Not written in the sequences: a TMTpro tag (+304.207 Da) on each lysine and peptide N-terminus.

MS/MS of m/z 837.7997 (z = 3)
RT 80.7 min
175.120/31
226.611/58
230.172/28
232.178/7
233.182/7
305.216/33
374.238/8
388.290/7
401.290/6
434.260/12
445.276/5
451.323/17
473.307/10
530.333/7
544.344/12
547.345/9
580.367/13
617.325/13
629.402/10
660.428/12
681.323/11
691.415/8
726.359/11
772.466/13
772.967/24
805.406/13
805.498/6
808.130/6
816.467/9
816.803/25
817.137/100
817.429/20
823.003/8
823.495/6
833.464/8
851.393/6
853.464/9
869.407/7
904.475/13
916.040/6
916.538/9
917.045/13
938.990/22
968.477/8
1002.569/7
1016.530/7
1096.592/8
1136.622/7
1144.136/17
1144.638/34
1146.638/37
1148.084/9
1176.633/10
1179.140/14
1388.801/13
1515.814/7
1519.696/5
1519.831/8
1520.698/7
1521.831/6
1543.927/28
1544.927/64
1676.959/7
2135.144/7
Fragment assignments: 175.120 [y1 +R]; 401.290 [y3 +LL]; 530.333 [y4 +E]; 629.402 [y5 +V]; 1543.927 [y10]; 772.466 [y10^2+]; 916.040 [y13^2+ +STV]; 681.323 [b4]; 869.407 [b6 +ST]; 968.477 [b7 +V]; 445.276 [b2-CH4SO]; 617.325 [b4-CH4SO]; 805.406 [b6-CH4SO]; 851.393 [b6-H2O]; 904.475 [b7-CH4SO]; 816.467 [prec-CH4SO^3+]; 305.216 [intact tag]; 816.803 [prec-CH4SO^3+ M+1]; 916.538 [y13^2+ M+1]; 917.045 [y13^2+ M+2]
Peptide: GM[+15.9949]GDSTVPEQQKVELLR
Estimated probability: 0.90
Mods: oxidation on M2; Chemical formula: C95[13C]14H185N25[15N]4O35S; Calculated monoisotopic mass: 2510.3660 Da; Precursor error: +4.5 ppm; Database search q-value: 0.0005; Protein match: Carnitine O-acetyltransferase (Crat, P47934); Position in protein: 481-497; Protein's organism: Mus musculus; Residues whose order the peaks leave open: G1-D4, S5-T6, P8-K12

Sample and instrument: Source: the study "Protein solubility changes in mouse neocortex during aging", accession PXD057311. Sample origin: Mus musculus. Sample details: run type: fraction series; material: neocortex; fraction: basic pH fraction 64. enzyme=trypsin. The peptide ions were fragmented by HCD; the mass spectrometer was Orbitrap Exploris 480.